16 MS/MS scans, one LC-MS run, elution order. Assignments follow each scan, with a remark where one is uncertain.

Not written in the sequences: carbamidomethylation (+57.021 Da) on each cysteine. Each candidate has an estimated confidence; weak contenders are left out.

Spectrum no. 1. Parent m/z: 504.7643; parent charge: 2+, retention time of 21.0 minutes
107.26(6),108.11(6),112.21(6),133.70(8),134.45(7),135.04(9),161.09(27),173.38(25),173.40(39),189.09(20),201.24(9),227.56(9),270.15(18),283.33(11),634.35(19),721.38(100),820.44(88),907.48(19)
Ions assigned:
- a2, 161.09
- b2, 189.09
- b3-H2O, 270.15
- y6, 634.35
- y7, 721.38
- y8, 820.44
- y9, 907.48
Proposed peptides:
  TSVSEGLTSK (90%)
Formula: C41H73N11O18
Share of listed intensity explained: 68%
Order not fixed by the main ion series: E5-K10

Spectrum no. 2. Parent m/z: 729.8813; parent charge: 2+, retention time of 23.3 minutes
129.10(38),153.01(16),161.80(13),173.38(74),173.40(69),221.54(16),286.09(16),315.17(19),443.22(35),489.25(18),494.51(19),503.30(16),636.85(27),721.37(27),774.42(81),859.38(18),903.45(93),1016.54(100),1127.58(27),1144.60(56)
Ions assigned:
- b3, 315.17
- b4, 443.22
- y5, 503.30
- y12++, 636.85
- precursor-NH3++, 721.37
- y8, 774.42
- y9, 903.45
- y10, 1016.54
- y11-NH3, 1127.58
- y11, 1144.60
Proposed peptides:
  ADKQLEGDVATGVR (90%)
Formula: C60H103N19O23
Share of listed intensity explained: 62%
Order not fixed by the main ion series: A1-D2, G7-V9, A10-R14

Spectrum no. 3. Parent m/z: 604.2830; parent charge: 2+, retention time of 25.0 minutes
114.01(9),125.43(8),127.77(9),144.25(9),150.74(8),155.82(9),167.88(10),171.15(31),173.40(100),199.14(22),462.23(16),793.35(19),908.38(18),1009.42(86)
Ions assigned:
- a2, 171.15
- b2, 199.14
- y4, 462.23
- y6, 793.35
- y7, 908.38
- y8, 1009.42
Proposed peptides:
  VVTDW(+15.99)EAESR (40%)
  anything else (60%)

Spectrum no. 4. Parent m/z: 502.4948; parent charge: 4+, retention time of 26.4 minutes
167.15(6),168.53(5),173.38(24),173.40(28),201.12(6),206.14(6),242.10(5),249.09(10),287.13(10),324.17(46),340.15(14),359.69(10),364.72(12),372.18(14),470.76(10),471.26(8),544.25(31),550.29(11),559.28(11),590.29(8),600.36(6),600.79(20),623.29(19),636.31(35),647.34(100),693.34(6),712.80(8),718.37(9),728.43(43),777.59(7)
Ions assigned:
- y6-H2O++, 359.69
- b6++, 372.18
- b10++, 544.25
- b11++, 600.79
- y5, 623.29
- b12++, 636.31
Proposed peptides:
  RADREN(+0.98)SEGAIALSM(+15.99)VDR (85%)
  anything else (15%)
Formula: C79H135N27O32S
Share of listed intensity explained: 25%
Order not fixed by the main ion series: R1-N6, S7-A10, S14-R18

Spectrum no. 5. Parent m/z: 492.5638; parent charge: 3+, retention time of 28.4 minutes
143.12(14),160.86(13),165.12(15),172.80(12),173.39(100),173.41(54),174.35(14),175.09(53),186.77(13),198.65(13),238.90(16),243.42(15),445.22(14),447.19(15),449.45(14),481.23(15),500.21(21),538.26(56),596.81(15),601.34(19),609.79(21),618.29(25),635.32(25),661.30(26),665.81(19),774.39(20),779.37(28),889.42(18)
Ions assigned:
- y7++, 445.22
- y10++, 609.79
- y5, 661.30
- y6, 774.39
- y7, 889.42
Proposed peptides:
  GAETDLDLGHYER (90%)
Formula: C62H94N18O24
Share of listed intensity explained: 14%
Order not fixed by the main ion series: G1-E3, T4-L6, G9-R13

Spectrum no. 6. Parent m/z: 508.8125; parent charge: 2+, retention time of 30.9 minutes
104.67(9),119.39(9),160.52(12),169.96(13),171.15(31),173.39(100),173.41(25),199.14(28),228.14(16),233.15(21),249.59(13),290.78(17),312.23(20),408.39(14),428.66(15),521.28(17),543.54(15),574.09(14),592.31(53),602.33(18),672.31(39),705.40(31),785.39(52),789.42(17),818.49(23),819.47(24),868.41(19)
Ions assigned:
- a2, 171.15
- b2, 199.14
- int(AGV), 228.14
- b3, 312.23
- y5, 521.28
- y6, 592.31
- y7, 705.40
- y8, 818.49
Proposed peptides:
  VVILAGVM(+15.99)AK (85%)
  anything else (15%)
Formula: C46H85N11O12S
Share of listed intensity explained: 33%
Order not fixed by the main ion series: G6-K10

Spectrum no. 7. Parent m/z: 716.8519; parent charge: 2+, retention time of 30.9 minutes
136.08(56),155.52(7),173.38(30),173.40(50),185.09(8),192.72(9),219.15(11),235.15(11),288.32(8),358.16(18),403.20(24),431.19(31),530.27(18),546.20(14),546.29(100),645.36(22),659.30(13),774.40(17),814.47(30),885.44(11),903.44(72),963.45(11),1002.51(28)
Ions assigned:
- a4, 403.20
- b4, 431.19
- b5, 530.27
- b6, 659.30
- y6, 774.40
- y7-H2O, 885.44
- y7, 903.44
- y8, 1002.51
Proposed peptides:
  EPFGVESGRW(+15.99)PR (30%)
  EPFGVESGRWP(+15.99)R (5%)
  anything else (65%)
Same sequence; the site is what is uncertain.

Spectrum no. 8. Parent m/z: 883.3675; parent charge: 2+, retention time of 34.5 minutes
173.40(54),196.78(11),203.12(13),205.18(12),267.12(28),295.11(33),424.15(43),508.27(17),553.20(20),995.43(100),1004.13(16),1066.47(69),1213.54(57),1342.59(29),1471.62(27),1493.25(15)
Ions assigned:
- a2, 267.12
- b2, 295.11
- b3, 424.15
- y4, 508.27
- b4, 553.20
- y9, 995.43
- y10, 1066.47
- y11, 1213.54
- y12, 1342.59
- y13, 1471.62
Proposed peptides:
  M(+15.99)FEQ(+0.98)FAGGDEEFVDK (90%)
Formula: C78H108N16O29S
Share of listed intensity explained: 78%
Order not fixed by the main ion series: M1-F2, G7-E11, F12-K15

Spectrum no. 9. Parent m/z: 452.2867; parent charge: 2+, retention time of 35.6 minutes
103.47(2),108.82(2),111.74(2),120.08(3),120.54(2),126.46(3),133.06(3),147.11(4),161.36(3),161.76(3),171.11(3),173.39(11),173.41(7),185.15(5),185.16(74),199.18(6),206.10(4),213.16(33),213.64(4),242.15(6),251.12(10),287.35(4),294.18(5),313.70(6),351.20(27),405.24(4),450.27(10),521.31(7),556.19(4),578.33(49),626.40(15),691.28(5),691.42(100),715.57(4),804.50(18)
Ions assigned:
- imm F, 120.08
- y1, 147.11
- int(LG), 171.11
- a2, 185.16
- b2, 213.16
- int(LGA), 242.15
- y2, 294.18
- y3, 351.20
- y4, 450.27
- y5, 521.31
- y6, 578.33
- y7, 691.42
- y8, 804.50
Proposed peptides:
  VLLGAVGFK (99%)
Formula: C44H74N10O10
Share of listed intensity explained: 75%
Order not fixed by the main ion series: none

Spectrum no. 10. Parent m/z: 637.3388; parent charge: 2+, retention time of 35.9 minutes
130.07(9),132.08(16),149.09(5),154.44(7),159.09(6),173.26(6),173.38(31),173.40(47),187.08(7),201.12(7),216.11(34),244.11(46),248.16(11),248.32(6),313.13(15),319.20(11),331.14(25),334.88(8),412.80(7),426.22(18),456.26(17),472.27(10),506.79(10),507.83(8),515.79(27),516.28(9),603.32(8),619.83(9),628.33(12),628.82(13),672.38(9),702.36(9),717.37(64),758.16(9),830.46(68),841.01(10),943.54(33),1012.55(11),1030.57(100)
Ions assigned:
- imm W, 159.09
- int(SL), 201.12
- a2, 216.11
- b2, 244.11
- y2, 248.16
- b3-H2O, 313.13
- y3, 319.20
- b3, 331.14
- b4-H2O, 426.22
- y4, 456.26
- y8++, 472.27
- y9-H2O++, 506.79
- y9++, 515.79
- y5, 603.32
- precursor-H2O++, 628.33
- precursor-NH3++, 628.82
- y6, 717.37
- y7, 830.46
- y8, 943.54
- y9-H2O, 1012.55
- y9, 1030.57
Proposed peptides:
  GWSLINFHATK (99%)
Formula: C60H88N16O15
Share of listed intensity explained: 72%
Order not fixed by the main ion series: G1-W2, T10-K11

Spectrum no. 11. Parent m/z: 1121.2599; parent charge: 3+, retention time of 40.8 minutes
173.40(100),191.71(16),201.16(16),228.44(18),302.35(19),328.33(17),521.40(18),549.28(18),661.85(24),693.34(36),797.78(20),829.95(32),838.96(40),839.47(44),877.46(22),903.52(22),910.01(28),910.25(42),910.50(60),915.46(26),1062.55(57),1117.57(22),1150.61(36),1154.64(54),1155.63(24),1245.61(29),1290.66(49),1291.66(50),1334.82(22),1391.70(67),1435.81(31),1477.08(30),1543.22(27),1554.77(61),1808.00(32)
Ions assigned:
- b13++, 661.85
- y7, 693.34
- b17-H2O++, 838.96
- b17-NH3++, 839.47
- y9, 877.46
- y11, 1062.55
- b22++, 1150.61
- b11, 1154.64
- y13, 1290.66
- y25++, 1291.66
- y14, 1391.70
- b14, 1435.81
- y15, 1554.77
- b18, 1808.00
Proposed peptides:
  LIARPAGTPNYPALSTAIYTN(+0.98)INAALN(+0.98)GSTSVK (85%)
  anything else (15%)
Formula: C149H241N39O49
Share of listed intensity explained: 50%
Order not fixed by the main ion series: L1-T8, P9-Y11, P12-A13, S15-I18, N21-I22, N23-A24, A25-L26, N27-K33

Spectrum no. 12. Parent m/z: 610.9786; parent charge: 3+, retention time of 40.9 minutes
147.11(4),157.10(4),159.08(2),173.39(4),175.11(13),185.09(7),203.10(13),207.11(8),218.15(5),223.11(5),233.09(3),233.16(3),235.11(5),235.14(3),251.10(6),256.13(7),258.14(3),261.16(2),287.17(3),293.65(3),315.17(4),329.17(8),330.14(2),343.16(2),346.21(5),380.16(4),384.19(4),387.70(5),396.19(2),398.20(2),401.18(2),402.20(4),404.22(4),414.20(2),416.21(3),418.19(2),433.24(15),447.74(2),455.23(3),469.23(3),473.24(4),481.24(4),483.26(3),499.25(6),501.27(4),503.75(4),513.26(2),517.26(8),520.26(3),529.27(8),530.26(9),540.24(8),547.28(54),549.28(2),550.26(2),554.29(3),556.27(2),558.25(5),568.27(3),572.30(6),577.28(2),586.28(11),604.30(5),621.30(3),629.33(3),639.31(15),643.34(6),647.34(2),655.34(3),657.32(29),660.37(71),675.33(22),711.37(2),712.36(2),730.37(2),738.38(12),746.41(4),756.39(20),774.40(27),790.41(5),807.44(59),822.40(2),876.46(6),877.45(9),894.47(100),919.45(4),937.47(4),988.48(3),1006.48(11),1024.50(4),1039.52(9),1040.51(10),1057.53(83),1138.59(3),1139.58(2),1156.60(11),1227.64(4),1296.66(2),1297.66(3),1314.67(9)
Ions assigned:
- y1, 147.11
- int(GV), 157.10
- int(AS), 159.08
- a2, 175.11
- b2-H2O, 185.09
- b2, 203.10
- int(SF-CO), 207.11
- y2, 218.15
- int(YS-CO), 223.11
- int(YS-H2O), 233.09
- int(FL-CO), 233.16
- int(SF), 235.11
- int(YS), 251.10
- b3-H2O, 256.13
- int(VSA), 258.14
- int(FL), 261.16
- int(LNS), 315.17
- int(NSQ), 330.14
- b4-H2O, 343.16
- y3, 346.21
- int(NSQA), 401.18
- y7++, 404.22
- y4-NH3, 416.21
- b5, 418.19
- y4, 433.24
- y8++, 447.74
- b6-H2O, 499.25
- b6, 517.26
- y9-H2O++, 520.26
- y9++, 529.27
- y5-NH3, 530.26
- y5, 547.28
- b7-H2O, 586.28
- b7, 604.30
- y6-NH3, 643.34
- a8, 647.34
- b8-H2O, 657.32
- y6, 660.37
- b8, 675.33
- a9, 746.41
- b9-H2O, 756.39
- b9, 774.40
- y7-NH3, 790.41
- y7, 807.44
- y8-H2O, 876.46
- y8-NH3, 877.45
- y8, 894.47
- b10-H2O, 919.45
- b10, 937.47
- b11-H2O, 1006.48
- b11, 1024.50
- y9-H2O, 1039.52
- y9-NH3, 1040.51
- y9, 1057.53
- y10-H2O, 1138.59
- y10-NH3, 1139.58
- y10, 1156.60
- y11, 1227.64
- y12-H2O, 1296.66
- y12-H2O M+1, 1297.66
- y12, 1314.67
Proposed peptides:
  TTASGVSAVYSFLNSQAK (99%)
Formula: C80H127N21O28
Share of listed intensity explained: 83%
Order not fixed by the main ion series: A3-G5

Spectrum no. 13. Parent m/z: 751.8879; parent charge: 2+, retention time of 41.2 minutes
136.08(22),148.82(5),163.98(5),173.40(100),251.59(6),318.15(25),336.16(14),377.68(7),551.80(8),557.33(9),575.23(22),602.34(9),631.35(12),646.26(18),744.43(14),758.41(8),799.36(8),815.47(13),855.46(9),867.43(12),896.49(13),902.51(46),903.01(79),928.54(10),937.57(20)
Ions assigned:
- imm Y, 136.08
- y5, 575.23
- y6, 646.26
- b7, 744.43
- b9, 928.54
Proposed peptides:
  ILSPYAVLAPNCAN (60%)
  anything else (40%)

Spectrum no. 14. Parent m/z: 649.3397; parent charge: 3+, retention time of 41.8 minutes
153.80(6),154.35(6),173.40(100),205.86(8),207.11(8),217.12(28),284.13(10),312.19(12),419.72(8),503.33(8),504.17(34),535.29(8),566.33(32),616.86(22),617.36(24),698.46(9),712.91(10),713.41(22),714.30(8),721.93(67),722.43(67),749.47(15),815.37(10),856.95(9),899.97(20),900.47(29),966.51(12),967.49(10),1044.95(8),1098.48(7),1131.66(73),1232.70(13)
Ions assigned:
- a2, 207.11
- int(PLT), 312.19
- y4, 503.33
- b5, 504.17
- y10++, 566.33
- y11++, 616.86
- y11++ M+1, 617.36
- y13-H2O++, 712.91
- y13-NH3++, 713.41
- b7, 714.30
- y13++, 721.93
- y13++ M+1, 722.43
- y6, 749.47
- y17++, 899.97
- y17++ M+1, 900.47
- b11, 1098.48
- y10, 1131.66
- y11, 1232.70
Proposed peptides:
  FSN(-17.03)GDPLTPADVVFSLKR (35%)
  anything else (65%)

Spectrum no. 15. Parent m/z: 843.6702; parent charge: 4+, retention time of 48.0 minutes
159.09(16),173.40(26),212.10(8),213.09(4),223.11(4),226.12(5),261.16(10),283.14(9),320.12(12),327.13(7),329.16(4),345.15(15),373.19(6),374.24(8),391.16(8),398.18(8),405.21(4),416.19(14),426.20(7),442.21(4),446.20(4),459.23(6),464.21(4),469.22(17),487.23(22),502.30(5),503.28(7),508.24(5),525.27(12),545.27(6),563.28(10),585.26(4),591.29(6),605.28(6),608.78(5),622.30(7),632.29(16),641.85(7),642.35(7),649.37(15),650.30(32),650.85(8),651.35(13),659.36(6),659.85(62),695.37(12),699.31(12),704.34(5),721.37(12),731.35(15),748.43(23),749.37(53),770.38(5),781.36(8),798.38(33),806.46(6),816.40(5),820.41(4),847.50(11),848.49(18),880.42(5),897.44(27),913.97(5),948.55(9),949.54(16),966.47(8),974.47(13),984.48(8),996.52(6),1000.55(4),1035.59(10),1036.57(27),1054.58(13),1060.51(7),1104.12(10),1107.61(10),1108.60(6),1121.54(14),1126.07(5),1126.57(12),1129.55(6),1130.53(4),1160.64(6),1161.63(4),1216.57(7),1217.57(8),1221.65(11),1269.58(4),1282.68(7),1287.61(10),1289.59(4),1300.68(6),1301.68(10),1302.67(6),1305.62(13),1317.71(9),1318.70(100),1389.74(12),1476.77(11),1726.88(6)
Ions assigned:
- imm W, 159.09
- int(PD), 213.09
- int(PGA), 226.12
- y2, 261.16
- int(PDN), 327.13
- int(AWA), 329.16
- b3, 345.15
- int(PGAF), 373.19
- y3, 374.24
- b4-H2O, 398.18
- int(AAYV), 405.21
- b4, 416.19
- int(PDNV), 426.20
- a5, 459.23
- b5-H2O, 469.22
- b5, 487.23
- y4, 502.30
- int(PDNVV), 525.27
- int(PGAFPD), 585.26
- a6, 622.30
- b6-H2O, 632.29
- y5, 649.37
- b6, 650.30
- y12-H2O++, 650.85
- y12-NH3++, 651.35
- y12++, 659.85
- y13++, 695.37
- b7-H2O, 731.35
- y6, 748.43
- y15++, 820.41
- y7, 847.50
- y8, 948.55
- b10, 974.47
- y9, 1035.59
- b11, 1121.54
- y21++, 1126.07
- y21++ M+1, 1126.57
- y11, 1221.65
- y12-H2O, 1300.68
- y12-NH3, 1301.68
- y12, 1318.70
- y13, 1389.74
- y14, 1476.77
- y16, 1726.88
Proposed peptides:
  SAWAAYVPGAFPDNVVSYSAPN(+0.98)ASTVVFQLNK (45%)
  anything else (55%)

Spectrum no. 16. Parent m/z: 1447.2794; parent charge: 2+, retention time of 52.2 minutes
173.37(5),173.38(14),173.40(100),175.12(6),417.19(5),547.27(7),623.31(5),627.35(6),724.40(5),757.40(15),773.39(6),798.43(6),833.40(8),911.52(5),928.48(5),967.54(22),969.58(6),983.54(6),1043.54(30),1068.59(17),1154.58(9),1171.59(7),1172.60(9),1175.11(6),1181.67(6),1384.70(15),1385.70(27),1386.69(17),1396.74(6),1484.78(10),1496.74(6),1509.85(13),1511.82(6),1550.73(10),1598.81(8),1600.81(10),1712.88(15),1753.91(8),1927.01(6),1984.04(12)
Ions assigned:
- y5, 547.27
- b6, 627.35
- y8, 833.40
- y9-H2O, 928.48
- b10, 967.54
- y10, 1043.54
- b11, 1068.59
- y11-H2O, 1154.58
- y11, 1172.60
- b12, 1181.67
- y14, 1385.70
- y15, 1484.78
- y17, 1712.88
- y19, 1927.01
- y20, 1984.04
Proposed peptides:
  LGQSQLLGLGTILDVGGVQ(+0.98)PLTNALN(+0.98)DGK (55%)
  LGQSQLLGLGTILDVGGVQ(+0.98)PLTN(+0.98)ALNDGK (10%)
  anything else (35%)
Same sequence; the site is what is uncertain.

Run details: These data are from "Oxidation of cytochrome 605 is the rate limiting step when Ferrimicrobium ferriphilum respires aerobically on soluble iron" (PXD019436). Species sampled: Ferrimicrobium acidiphilum DSM 19497. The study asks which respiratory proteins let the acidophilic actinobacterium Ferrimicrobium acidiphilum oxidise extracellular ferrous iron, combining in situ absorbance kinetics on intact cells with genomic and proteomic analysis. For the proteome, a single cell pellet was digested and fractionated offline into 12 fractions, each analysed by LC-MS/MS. Digestion protease: trypsin. Mass spectrometer Orbitrap Fusion, fragmentation HCD.